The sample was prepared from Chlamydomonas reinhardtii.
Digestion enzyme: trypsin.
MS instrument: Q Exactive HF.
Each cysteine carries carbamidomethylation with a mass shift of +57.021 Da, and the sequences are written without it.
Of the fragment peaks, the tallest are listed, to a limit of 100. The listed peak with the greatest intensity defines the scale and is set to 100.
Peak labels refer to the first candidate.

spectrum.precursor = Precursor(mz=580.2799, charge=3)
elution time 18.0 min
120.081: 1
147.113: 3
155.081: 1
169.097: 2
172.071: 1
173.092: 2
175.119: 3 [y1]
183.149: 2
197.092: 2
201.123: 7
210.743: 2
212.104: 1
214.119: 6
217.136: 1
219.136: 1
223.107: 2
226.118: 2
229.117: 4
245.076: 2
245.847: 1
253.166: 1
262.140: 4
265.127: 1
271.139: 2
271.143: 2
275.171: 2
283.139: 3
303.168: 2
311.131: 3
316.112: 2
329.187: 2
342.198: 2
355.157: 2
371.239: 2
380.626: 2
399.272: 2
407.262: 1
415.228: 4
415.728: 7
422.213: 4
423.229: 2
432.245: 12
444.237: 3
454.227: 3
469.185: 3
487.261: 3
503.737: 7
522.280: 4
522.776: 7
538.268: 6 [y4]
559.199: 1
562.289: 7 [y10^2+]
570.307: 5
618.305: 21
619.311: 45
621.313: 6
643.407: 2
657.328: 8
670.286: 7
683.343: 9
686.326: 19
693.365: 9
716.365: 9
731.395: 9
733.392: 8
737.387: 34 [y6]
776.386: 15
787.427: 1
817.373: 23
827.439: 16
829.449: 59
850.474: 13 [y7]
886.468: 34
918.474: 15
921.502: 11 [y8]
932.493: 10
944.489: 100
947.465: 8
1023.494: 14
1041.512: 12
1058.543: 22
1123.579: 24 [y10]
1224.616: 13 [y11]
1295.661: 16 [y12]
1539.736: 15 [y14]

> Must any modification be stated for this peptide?
Modifications to report: none.

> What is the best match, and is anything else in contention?
GAADEATSDALAKEYAR, almost certain

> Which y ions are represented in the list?
y1, y4, y6, y7, y8, y10, y11, y12 and y14.

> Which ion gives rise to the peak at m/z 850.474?
m/z 850.474 is due to y7, that is, the last 7 residues (LAKEYAR), charge 1+.